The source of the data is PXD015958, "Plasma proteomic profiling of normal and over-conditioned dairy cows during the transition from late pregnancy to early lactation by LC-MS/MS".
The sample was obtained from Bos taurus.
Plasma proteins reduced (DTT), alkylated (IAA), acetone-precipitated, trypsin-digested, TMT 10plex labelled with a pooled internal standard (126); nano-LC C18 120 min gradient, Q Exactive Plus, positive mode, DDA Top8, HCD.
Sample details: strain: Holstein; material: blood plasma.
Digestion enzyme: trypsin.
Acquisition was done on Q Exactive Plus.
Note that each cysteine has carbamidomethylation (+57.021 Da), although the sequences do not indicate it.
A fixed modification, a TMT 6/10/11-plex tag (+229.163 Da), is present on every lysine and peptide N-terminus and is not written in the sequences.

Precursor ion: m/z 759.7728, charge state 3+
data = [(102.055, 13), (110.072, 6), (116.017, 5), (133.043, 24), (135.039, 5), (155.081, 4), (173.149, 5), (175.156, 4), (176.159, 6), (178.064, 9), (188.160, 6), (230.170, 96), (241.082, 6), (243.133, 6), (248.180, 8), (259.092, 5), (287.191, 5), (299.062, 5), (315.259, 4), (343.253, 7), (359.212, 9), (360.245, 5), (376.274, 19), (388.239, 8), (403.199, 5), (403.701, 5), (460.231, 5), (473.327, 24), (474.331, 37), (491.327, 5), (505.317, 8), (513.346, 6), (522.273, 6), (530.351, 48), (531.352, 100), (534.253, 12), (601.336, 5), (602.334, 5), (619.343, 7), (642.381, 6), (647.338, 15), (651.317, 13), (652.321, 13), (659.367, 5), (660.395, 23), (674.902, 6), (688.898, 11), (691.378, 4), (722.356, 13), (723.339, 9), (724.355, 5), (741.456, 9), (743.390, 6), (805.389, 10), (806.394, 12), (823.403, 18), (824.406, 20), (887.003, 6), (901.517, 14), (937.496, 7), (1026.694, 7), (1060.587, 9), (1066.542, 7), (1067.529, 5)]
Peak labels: y1 +K 376.27; y2 +E 505.32; y4 +AD 691.38; y6 +PL 901.52; b1 +G 287.19; b2 +T 388.24; b6 743.39; b9++ +LYK 688.90; b13++ 887.00; y3-H2O 602.33; a2 360.25; E immonium 102.06; cleaved tag 230.17
Putative peptide: GTPSGNLYKPLADEK
Probability: 0.90
Runners-up: none close
Mods: only the fixed ones
Chemical formula: C94[13C]12H172N21[15N]3O30
Calculated monoisotopic mass: 2276.2985 Da
Precursor error: -0.8 ppm
Explained intensity: 25%
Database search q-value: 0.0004
Precursor neutral mass: 2276.297 Da